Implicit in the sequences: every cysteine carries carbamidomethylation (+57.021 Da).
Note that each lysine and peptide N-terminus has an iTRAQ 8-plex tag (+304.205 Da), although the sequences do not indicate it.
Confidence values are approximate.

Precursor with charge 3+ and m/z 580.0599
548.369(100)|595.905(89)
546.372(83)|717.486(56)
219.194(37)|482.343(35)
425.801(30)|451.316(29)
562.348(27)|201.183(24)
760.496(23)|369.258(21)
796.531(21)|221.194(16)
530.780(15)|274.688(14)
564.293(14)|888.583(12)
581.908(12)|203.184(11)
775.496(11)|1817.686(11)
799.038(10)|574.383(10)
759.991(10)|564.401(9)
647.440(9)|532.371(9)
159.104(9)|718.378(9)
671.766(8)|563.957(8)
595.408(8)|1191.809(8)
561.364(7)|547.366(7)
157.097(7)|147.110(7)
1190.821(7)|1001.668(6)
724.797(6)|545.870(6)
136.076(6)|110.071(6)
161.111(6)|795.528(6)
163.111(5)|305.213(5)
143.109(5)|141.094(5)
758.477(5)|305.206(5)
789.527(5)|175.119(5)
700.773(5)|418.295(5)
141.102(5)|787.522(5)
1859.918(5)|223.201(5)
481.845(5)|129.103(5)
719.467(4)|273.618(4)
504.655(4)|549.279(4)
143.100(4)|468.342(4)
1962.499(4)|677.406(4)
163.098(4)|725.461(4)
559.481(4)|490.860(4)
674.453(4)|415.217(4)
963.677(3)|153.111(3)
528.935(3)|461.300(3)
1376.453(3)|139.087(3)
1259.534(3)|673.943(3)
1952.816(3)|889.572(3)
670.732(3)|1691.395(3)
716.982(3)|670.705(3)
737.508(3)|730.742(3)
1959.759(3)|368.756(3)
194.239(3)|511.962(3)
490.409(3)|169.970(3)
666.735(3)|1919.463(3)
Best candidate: KILQVPK (confident, 99%)
Molecular formula: C60[13C]21H144N19[15N]3O18
Mass error: -3.8 ppm
Bond coverage: 6 of 6
Precursor neutral mass: 1737.158 Da
Fragment assignments: 451.316 y1+, 548.369 y2+, 274.688 y2++, 647.440 y3+, 775.496 y4+, 888.583 y5+, 1001.668 y6+, 737.508 b1+, 369.258 b1++, 425.801 b2++, 963.677 b3+, 482.343 b3++, 546.372 b4++, 595.905 b5++, 574.383 prec-NH3+++, 305.213 whole tag, 889.572 y5+ isotope

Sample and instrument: The sample was sourced from Phaeodactylum tricornutum. Sample conditions: material: cells; fraction: fraction 1. Instrument for these spectra: LTQ Orbitrap Velos.